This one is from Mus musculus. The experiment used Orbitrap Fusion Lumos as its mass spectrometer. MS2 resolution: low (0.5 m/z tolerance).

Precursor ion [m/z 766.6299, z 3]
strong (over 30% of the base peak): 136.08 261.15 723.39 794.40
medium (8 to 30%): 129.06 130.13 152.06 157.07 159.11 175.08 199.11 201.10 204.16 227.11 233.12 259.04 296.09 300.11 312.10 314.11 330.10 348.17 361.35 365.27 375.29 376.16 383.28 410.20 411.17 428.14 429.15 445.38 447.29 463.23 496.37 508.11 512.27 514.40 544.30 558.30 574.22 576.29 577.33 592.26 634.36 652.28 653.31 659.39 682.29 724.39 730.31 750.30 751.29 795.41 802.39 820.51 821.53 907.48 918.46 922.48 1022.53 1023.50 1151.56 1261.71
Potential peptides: {"SPESLS(+79.97)S(+79.97)PAMEDLAM(+15.99)EWGGK": 0.40, "S(+79.97)PESLSS(+79.97)PAMEDLAM(+15.99)EWGGK": 0.35, "SPES(+79.97)LSS(+79.97)PAMEDLAM(+15.99)EWGGK": 0.15, "S(+79.97)PESLS(+79.97)SPAMEDLAM(+15.99)EWGGK": 0.10}
Same sequence; the site is what is uncertain.
Protein match: Microtubule-associated protein 1A (Map1a, Q9QYR6)
Protein positions: 1310-1329
Neutral mass: 2296.868 Da
Ions assigned for the leading candidate: 157.07 a2, 159.11 imm(W), 204.16 y2, 261.15 y3, 314.11 b3, 447.29 y4, 514.40 b5, 558.30 y5-H2O, 574.22 b10++, 576.29 y5, 723.39 y6, 724.39 y6 isotope, 750.30 b7-H3PO4, 751.29 b7-H3PO4 isotope, 794.40 y7, 795.41 y7 isotope, 907.48 y8, 918.46 b9-H3PO4, 1022.53 y9, 1023.50 y9 isotope, 1151.56 y10